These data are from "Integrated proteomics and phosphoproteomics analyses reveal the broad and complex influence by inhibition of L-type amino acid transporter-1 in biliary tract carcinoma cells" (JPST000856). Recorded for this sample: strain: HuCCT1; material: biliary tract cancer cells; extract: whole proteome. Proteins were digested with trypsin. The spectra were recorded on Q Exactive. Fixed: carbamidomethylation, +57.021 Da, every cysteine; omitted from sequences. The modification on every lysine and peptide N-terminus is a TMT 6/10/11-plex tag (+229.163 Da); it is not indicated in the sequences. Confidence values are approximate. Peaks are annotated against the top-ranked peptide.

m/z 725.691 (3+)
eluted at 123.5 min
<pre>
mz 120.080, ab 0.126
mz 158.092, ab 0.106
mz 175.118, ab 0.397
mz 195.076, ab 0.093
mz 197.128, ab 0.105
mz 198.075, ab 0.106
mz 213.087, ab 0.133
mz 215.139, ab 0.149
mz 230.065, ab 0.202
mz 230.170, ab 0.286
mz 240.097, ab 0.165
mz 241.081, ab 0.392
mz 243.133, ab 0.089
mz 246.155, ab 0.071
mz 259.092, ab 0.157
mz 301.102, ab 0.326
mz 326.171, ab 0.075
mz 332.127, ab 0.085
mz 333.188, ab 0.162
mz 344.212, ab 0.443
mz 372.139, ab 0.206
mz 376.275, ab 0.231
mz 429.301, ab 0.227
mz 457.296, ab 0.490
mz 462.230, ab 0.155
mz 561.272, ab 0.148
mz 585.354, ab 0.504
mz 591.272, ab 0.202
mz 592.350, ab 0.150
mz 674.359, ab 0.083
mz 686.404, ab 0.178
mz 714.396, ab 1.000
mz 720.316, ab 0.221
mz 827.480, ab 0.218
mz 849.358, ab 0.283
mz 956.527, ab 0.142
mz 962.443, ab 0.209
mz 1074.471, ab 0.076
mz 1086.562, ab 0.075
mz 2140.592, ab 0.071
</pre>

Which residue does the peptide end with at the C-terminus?
R = arginine.

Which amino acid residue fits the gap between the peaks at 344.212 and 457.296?
A residue mass of 113.084, that of leucine or isoleucine (L/I), matches the observed gap of 113.084.

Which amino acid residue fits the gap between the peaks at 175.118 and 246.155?
Difference 71.037, in line with alanine (A) (residue mass 71.037).

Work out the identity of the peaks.
m/z 175.118: y1 +R
m/z 246.155: y2 +A
m/z 333.188: y3 +S
m/z 462.230: y4 +E
m/z 591.272: y5 +E
m/z 720.316: y6 +E
m/z 849.358: y7 +E
m/z 962.443: y8 +L
m/z 344.212: b1 +N
m/z 457.296: b2 +I
m/z 585.354: b3 +Q
m/z 714.396: b4 +E
m/z 827.480: b5 +L
m/z 956.527: b6 +E
m/z 158.092: y1-17
m/z 429.301: a2
m/z 686.404: a4
m/z 215.139: int EL-28
m/z 241.081: int EE-18
m/z 243.133: int EL
m/z 259.092: int EE
m/z 230.170: whole tag

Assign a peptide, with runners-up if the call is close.
NIQELEEQLEEEESAR 0.99

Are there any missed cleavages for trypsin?
No missed sites.

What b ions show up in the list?
b1, b2, b3, b4, b5 and b6.